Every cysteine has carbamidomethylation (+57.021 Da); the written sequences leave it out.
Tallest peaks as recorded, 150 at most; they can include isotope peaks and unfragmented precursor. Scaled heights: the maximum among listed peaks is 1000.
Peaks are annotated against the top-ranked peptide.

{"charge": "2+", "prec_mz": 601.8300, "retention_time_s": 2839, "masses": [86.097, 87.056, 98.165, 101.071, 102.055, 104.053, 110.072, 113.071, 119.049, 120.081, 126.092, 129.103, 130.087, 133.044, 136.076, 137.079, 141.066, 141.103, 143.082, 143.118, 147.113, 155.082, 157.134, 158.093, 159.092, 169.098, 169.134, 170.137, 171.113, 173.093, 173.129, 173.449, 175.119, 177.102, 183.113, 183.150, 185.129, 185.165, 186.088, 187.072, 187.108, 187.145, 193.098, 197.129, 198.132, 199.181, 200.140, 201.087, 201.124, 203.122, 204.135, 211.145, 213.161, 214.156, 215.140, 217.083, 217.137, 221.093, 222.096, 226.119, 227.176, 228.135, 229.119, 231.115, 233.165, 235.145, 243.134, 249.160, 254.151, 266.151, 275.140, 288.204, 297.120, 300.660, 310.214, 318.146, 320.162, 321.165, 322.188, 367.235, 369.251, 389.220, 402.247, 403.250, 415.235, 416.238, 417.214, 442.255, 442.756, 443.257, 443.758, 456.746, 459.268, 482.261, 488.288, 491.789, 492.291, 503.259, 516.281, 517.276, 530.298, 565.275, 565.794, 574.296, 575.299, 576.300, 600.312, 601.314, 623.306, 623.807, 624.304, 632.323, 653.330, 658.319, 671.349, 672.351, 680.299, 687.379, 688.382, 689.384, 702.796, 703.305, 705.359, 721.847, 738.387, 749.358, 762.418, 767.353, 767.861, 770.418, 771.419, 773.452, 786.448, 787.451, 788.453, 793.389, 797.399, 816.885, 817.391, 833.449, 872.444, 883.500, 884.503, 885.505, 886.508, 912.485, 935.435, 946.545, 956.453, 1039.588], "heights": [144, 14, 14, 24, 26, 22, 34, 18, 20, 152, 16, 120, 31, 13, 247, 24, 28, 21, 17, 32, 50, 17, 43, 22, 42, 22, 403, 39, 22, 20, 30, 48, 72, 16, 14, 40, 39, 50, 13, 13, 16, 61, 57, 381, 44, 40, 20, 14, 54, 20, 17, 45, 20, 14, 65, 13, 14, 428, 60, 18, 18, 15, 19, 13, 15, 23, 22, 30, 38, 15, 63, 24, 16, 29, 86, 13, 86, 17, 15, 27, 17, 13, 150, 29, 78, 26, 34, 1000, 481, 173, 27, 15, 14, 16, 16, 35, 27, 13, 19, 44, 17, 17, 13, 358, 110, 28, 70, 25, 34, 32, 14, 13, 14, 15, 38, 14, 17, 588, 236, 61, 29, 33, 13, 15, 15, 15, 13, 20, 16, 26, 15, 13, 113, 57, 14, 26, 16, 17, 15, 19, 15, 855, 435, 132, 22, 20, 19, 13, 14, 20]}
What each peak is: 442.26 = y9^2+ | 883.50 = y9 | 687.38 = y7 | 442.76 = y9^2+ 13C | 884.50 = y9 13C | 221.09 = b2 | 169.13 = int VP-CO | 197.13 = int VP | 574.30 = y6 | 136.08 = imm Y | 688.38 = y7 13C | 443.26 = y9^2+ 13C2 | 402.25 = y4 | 86.10 = imm L/I | 885.51 = y9 13C2 | 786.45 = y8 | 575.30 = y6 13C | 310.21 = int PVI | 320.16 = b3 | 175.12 = y1 | 689.38 = y7 13C2 | 222.10 = b2 13C | 193.10 = a2 | 787.45 = y8 13C | 185.17 = int VI-CO | 517.28 = y5 | 198.13 = int VP 13C | 170.14 = int VP-CO 13C | 254.15 = int GVP | 491.79 = y10^2+ | 417.21 = b4 | 143.12 = int IG-CO | 403.25 = y4 13C | 576.30 = y6 13C2 | 492.29 = y10^2+ 13C | 367.24 = int PVIG | 443.76 = y9^2+ 13C3 | 137.08 = imm Y 13C | 288.20 = y2 | 158.09 = y1-NH3 | 886.51 = y9 13C3 | 171.11 = int IG | 213.16 = int VI | 1039.59 = y11 | 516.28 = b5 | 321.17 = b3 13C | 482.26 = int PVIGD | 488.29 = a5 | 228.14 = int GGL | 788.45 = y8 13C2 | 389.22 = a4
Peptide call: YGVPVIGDGGLR
Match confidence: very strong
Could also be: none close
PTMs: none; Chemical formula: C54H87N15O16; Calculated mass: 1201.6455 Da; Backbone bonds with an ion: 10 of 11; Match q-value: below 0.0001; Order taken from the database: none

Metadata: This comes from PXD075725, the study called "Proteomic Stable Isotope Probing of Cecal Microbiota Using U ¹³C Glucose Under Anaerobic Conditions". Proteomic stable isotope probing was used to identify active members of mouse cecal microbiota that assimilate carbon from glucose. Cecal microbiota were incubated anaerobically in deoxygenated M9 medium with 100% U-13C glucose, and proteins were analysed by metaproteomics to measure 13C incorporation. Proteins were subjected to digestion with trypsin. Fragmentation by HCD; spectra measured on Orbitrap Fusion Lumos.